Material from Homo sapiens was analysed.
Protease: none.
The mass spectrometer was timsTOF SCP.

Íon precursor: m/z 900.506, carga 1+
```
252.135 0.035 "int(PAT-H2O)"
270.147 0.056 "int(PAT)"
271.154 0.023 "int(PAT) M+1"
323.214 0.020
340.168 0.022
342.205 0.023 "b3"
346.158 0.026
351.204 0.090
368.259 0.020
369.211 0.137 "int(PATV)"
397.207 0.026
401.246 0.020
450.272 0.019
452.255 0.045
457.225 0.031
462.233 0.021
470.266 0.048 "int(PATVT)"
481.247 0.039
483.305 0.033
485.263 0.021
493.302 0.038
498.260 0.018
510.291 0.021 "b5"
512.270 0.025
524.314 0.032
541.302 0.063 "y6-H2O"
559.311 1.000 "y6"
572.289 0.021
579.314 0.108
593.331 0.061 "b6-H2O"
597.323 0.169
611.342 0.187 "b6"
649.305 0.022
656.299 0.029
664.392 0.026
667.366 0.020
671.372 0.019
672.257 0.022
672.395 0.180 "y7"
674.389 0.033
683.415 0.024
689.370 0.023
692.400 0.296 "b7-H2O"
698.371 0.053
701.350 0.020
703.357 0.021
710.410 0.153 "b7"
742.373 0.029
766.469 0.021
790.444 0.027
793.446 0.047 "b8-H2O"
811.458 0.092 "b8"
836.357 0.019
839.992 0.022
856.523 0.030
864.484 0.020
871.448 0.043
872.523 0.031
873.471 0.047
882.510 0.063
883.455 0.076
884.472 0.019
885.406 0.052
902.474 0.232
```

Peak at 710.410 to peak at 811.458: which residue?
Delta = 101.048; match: threonine (T) (residue mass 101.048).

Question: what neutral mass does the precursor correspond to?
Take the m/z, subtract 1.00728, multiply what remains by 1, and you get 899.499 Da.

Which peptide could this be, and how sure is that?
  VEIPATVTA (99%)

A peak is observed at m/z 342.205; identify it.
The annotation at m/z 342.205 is b3, which stands for the first 3 residues (VEI), charge 1+.

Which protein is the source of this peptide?
Beta-adducin (ADD2, P35612), residues 398 to 406; it is shared, with other genes numbering 1.